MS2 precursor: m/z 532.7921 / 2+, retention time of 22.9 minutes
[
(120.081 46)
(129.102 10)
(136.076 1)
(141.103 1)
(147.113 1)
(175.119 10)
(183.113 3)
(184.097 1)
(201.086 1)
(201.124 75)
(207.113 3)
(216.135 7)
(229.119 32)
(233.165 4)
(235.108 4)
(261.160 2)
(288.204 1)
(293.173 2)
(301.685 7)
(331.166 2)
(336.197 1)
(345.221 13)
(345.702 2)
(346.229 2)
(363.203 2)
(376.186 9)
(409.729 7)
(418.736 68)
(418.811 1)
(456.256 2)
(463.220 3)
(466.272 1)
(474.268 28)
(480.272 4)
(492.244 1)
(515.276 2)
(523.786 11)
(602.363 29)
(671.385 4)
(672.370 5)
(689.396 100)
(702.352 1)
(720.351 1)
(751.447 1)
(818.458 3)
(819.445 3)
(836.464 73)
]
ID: DLFSKEGLR (almost certain, 99%)
Modified residues: none
Formula: C47H77N13O15
Calculated mass: 1063.5662 Da
Mass error: +3.2 ppm
Explained intensity: 94%
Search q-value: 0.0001
Protein: Tungsten containing formylmethanofuran dehydrogenase, subunit A (fwdA, Q6LXU8)
Species: Methanococcus maripaludis
Measured neutral mass: 1063.570 Da
Residues the ladder does not order: D1-L2
Marked peaks:
- y6, 689.396
- a2, 201.124
- y7, 836.464
- y7²⁺, 418.736
- F immonium, 120.081
- b2, 229.119
- y5, 602.363
- y4, 474.268
- y3, 345.221
- precursor-H2O²⁺, 523.786
- y1, 175.119
- b3, 376.186
- y5²⁺, 301.685
- SK internal, 216.135
- y7-H2O²⁺, 409.729
- y6-NH3, 672.370
- y6-H2O, 671.385
- LF-CO internal, 233.165
- FS internal, 235.108
- y7-H2O, 818.458
- y7-NH3, 819.445
- FS-CO internal, 207.113
- b4, 463.220
- LF internal, 261.160
- y5-NH3²⁺, 293.173
- y4-H2O, 456.256
- FSK internal, 363.203
- y8-H2O²⁺, 466.272
- b6-H2O, 702.352
- b6, 720.351
- y2, 288.204
- y6-H2O²⁺, 336.197
- FSKE internal, 492.244

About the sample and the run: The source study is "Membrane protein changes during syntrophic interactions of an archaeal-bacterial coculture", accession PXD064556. The study covers Nitratidesulfovibrio vulgaris str. Hildenborough and Methanococcus maripaludis S2. The sample: treatment: monoculture; material: whole cells; medium: CCMA medium, anaerobic, 37 °C; time: stationary phase. The peptides result from digestion with trypsin. Setup: Orbitrap Exploris 480, HCD.